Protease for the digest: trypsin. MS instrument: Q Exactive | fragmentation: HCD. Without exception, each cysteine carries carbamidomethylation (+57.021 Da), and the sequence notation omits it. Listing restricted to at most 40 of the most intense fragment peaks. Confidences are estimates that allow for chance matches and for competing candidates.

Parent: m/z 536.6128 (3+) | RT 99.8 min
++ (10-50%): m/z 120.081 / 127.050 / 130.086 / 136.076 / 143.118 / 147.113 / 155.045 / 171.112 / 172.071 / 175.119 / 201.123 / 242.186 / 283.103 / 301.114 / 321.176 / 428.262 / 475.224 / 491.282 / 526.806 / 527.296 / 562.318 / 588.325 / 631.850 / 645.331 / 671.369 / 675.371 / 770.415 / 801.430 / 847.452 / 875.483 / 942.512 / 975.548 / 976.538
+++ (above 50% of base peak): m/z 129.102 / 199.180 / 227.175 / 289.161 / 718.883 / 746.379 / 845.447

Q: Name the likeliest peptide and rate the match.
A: {"GNSSSSLKGDLAGISSK": 0.99}

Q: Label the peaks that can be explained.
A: 129.10 -> y1-H2O, 130.09 -> y1-NH3, 147.11 -> y1, 155.05 -> b2-NH3, 172.07 -> b2, 321.18 -> y3, 491.28 -> y5, 562.32 -> y6, 631.85 -> y13++, 675.37 -> y14++, 718.88 -> y15++, 847.45 -> y9, 975.55 -> y10

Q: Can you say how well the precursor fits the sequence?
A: Error +0.2 ppm vs. calculated m/z 536.6127.

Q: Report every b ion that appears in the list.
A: b2.

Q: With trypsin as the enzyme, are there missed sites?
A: Number missed: 1, directly after K8.

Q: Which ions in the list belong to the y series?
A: y1, y3, y5, y6, y9, y10, y13, y14 and y15.